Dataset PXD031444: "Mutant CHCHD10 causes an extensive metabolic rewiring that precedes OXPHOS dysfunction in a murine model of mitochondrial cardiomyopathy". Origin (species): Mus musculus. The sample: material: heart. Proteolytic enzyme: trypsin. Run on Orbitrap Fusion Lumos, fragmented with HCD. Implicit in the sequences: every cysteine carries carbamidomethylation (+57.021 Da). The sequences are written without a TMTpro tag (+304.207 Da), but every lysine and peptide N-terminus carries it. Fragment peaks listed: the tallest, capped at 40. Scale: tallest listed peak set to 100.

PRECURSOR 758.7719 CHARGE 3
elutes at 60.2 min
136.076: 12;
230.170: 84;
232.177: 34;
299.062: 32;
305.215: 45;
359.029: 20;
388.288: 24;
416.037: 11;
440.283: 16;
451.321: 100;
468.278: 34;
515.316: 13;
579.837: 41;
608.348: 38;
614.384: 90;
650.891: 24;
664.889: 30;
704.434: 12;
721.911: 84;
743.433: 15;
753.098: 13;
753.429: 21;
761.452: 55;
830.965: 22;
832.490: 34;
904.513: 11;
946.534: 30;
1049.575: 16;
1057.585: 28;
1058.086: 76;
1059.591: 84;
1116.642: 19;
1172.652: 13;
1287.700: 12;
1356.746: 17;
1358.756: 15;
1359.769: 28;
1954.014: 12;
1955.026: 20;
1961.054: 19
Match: YKEEGLNAFYK
Reliability: 0.99
Calculated mass: 2273.2878 Da | Precursor error: +2.7 ppm | Matched intensity: 53% | Bonds covered: 9 of 10 | Protein: Solute carrier family 25 member 3 (Slc25a3, Q8VEM8) | Position in protein: 203-213 | Species: Mus musculus | Measured neutral mass: 2273.294 Da | Order not shown by the fragments: K2-E3
Peak annotations: 136.076 -> Imm-Y, 305.215 -> cleaved tag, 440.283 -> a1, 451.321 -> y1, 468.278 -> b1, 515.316 -> b3++, 579.837 -> b4++, 608.348 -> b5++, 614.384 -> y2, 664.889 -> b6++, 721.911 -> b7++, 753.098 -> precursor-NH3+++, 753.429 -> precursor-NH3+++ M+1, 761.452 -> y3, 830.965 -> b9++, 832.490 -> y4, 946.534 -> y5, 1116.642 -> y7